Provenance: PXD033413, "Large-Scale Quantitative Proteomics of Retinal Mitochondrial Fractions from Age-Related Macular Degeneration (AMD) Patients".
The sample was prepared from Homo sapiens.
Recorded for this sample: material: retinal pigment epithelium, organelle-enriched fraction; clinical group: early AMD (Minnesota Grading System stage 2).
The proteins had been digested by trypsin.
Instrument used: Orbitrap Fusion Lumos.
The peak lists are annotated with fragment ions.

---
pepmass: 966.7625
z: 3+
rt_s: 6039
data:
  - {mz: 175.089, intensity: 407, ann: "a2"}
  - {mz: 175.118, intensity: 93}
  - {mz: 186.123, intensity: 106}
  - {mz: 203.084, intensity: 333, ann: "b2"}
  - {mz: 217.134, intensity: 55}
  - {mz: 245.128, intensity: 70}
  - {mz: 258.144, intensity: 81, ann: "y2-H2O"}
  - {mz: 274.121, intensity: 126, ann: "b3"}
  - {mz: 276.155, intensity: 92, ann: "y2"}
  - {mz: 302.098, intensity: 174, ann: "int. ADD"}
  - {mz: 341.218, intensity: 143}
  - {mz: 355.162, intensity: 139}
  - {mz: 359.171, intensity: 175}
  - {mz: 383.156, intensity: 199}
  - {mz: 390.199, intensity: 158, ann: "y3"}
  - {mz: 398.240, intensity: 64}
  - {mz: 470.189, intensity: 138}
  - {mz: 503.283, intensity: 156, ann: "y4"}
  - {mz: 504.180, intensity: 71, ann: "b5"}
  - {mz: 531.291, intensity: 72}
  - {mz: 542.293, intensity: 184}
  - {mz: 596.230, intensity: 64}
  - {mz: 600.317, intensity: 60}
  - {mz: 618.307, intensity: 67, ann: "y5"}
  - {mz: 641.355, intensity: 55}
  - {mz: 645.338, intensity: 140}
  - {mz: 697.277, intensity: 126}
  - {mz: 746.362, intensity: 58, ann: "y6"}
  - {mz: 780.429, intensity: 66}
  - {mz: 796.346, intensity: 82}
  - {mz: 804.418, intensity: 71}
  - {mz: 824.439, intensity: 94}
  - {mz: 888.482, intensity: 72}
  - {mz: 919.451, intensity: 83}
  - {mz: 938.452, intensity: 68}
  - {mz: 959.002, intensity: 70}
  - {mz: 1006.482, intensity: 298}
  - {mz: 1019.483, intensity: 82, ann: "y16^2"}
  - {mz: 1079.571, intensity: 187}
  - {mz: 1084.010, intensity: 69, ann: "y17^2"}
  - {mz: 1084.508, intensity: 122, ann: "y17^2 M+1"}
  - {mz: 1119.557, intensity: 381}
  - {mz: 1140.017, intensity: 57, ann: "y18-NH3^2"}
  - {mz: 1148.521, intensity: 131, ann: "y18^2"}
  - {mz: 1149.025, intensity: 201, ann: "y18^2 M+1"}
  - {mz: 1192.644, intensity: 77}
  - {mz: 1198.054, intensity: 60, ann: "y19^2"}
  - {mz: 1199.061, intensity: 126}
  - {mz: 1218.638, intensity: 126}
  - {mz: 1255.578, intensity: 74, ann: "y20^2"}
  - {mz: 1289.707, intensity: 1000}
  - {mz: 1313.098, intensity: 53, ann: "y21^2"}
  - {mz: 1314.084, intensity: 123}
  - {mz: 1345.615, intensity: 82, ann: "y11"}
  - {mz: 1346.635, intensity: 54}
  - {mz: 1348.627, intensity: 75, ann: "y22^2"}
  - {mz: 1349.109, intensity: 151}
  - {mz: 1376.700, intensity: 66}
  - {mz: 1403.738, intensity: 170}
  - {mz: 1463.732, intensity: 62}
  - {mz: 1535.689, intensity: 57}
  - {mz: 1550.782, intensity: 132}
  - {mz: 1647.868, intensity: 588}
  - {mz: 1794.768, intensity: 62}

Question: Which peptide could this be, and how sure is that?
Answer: MAADDVEEYMIERPEPEFQDLNEK, 99%
Apparently also in the isolation window: TGKPFNPLLGETYELVR/2 at m/z 967.52, with y1 175.118, b5 531.291, b6 645.338, y6 780.429, y9 1079.571, y11 1289.707, y14 1647.868